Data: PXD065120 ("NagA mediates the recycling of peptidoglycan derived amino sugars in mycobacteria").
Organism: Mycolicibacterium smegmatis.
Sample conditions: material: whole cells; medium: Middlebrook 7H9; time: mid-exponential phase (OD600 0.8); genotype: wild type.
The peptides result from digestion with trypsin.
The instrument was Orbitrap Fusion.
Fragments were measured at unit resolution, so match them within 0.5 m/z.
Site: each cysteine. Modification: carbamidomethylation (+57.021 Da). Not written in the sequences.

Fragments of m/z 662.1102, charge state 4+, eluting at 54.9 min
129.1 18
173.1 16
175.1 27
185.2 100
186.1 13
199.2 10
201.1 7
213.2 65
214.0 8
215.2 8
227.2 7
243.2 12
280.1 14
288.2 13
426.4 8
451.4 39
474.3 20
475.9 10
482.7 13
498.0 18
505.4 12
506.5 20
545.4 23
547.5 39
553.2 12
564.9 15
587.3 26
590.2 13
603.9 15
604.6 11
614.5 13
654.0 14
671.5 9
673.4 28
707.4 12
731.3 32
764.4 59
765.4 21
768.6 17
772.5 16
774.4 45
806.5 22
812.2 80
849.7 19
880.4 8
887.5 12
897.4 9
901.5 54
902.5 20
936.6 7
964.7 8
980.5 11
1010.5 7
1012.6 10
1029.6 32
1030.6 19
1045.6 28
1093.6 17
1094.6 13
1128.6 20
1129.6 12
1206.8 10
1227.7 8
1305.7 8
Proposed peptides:
1. VLLEGGRPADTPVLVVQHGTTMAQR, probability 0.99
Calculated mass: 2644.4119 Da
Error: -0.1 ppm
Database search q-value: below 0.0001
Protein match: Multifunctional enzyme siroheme synthase Cysg (cysG, I7G8X9)
Protein positions: 344-368
Species: Mycolicibacterium smegmatis
Measured neutral mass: 2644.412 Da
Fragment assignments: 175.1: y1, 185.2: a2, 213.2: b2, 451.4: y8²⁺, 505.4: y4, 564.9: y10²⁺, 603.9: b12²⁺, 614.5: y11²⁺, 707.4: y6, 731.3: y21³⁺, 764.4: y7, 765.4: y7 iso1, 774.4: y22³⁺, 812.2: y23³⁺, 849.7: y24³⁺, 901.5: y8, 902.5: y8 iso1, 1029.6: y9, 1030.6: y9 iso1, 1128.6: y10, 1129.6: y10 iso1, 1206.8: b12, 1227.7: y11, 1305.7: b13